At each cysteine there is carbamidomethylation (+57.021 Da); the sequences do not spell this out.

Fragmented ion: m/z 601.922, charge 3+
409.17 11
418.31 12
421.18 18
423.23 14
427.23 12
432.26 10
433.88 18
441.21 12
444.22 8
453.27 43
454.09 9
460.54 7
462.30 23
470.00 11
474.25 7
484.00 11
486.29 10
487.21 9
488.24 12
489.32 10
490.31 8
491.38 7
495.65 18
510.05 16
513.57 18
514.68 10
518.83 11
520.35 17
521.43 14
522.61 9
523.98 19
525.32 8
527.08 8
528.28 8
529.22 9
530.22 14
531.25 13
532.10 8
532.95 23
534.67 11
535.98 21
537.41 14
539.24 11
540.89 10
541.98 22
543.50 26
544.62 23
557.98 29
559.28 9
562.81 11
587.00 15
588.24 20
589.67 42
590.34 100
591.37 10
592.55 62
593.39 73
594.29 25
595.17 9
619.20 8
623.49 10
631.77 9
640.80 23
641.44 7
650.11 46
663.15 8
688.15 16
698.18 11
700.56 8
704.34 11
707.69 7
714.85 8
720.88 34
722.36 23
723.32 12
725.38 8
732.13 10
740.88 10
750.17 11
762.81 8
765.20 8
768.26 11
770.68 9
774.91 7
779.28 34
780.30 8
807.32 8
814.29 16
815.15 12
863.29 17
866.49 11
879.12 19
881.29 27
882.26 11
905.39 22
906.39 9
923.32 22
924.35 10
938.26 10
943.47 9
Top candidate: THSTS(ph)SSIGSGESPFSR - 0.45; THS(ph)TSSSIGSGESPFSR - 0.20; THSTSS(ph)SIGSGESPFSR - 0.15; T(ph)HSTSSSIGSGESPFSR - 0.10
From protein: Protein NDRG3 (Ndrg3, Q9QYF9)
Residues: 329-345
Measured neutral mass: 1802.744 Da
Peak assignments, taking the likeliest candidate:
  409.17 y3
  427.23 b4
  433.88 y8^2+
  441.21 b8^2+
  462.30 y9^2+
  518.83 y10^2+
  593.39 y5
  650.11 b13^2+
  722.36 y6
  723.32 y6 M+1
  768.26 b7
  779.28 y7
  780.30 y7 M+1
  866.49 y8
  881.29 b8
  882.26 b8 M+1
  923.32 y9
  924.35 y9 M+1
  938.26 b9

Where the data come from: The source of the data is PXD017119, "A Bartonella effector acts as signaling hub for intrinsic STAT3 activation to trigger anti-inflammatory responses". Source organism: Mus musculus. Mouse dendritic-like JAWS II cells were induced to express GFP-fused Bartonella henselae effector BepD constructs. Phosphoproteomics was used to identify signaling changes, including STAT3 stimulation. Sample conditions: strain: JAWS II; extract: TiO2 phosphopeptide enrichment. Run on LTQ Orbitrap Elite. The fragment scans are low resolution (about ±0.5 m/z).